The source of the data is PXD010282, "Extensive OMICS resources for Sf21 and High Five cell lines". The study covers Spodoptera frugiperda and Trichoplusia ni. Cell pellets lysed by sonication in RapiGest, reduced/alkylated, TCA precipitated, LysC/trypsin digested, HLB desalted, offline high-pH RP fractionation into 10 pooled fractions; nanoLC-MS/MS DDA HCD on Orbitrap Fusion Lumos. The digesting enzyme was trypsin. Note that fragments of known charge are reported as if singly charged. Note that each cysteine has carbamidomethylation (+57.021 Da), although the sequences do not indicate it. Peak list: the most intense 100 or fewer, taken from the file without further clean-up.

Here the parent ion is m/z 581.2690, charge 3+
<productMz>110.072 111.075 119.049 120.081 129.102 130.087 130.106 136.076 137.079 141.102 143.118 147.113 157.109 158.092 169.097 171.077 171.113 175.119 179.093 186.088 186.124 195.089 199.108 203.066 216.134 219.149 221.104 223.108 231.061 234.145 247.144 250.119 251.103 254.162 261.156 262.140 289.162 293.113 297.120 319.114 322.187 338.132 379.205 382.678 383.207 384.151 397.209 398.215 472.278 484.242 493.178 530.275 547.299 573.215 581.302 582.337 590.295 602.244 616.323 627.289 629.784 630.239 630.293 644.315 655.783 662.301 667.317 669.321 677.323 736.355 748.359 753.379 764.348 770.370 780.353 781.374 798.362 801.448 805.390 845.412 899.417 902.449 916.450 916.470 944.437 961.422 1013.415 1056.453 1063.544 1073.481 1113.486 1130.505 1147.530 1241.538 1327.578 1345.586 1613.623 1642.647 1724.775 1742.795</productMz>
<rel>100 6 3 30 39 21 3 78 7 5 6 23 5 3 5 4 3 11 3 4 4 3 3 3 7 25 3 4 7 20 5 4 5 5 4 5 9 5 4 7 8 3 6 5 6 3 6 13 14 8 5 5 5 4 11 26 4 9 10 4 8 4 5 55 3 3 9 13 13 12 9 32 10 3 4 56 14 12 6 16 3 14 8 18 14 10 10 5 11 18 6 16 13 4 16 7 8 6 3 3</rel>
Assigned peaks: imm H 110.072; imm H isotope 111.075; imm F 120.081; y1-H2O 129.102; y1-NH3 130.087; y1-H2O isotope 130.106; imm Y 136.076; imm Y isotope 137.079; y1 147.113; internal GQ-CO 158.092; internal GQ 186.088; y3++ 199.108; y2-H2O 216.134; internal SY-CO 223.108; y2 234.145; internal SY 251.103; b2 254.162; internal YE 293.113; b6-NH3++ 382.678; b3 383.207; y3 397.209; y4 484.242; b4 530.275; a5 616.323; b5-NH3 627.289; b10++ 629.784; b5 644.315; y6 669.321; a6 753.379; b6-NH3 764.348; y7-H2O 780.353; b6 781.374; y7 798.362; b7 944.437; y8 961.422; b8-NH3 1056.453; b8 1073.481; b9 1130.505; b10-NH3 1241.538; b11-H2O 1327.578; b11 1345.586
Best candidate: RPEFNHYEGQSYSK 99%
Modifications: none | Formula: C77H108N22O25 | Monoisotopic mass: 1740.7856 Da | Error: -0.2 ppm | Matched intensity: 61% | Bond coverage: 12 of 13 | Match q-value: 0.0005 | Order not fixed by the main ion series: R1-P2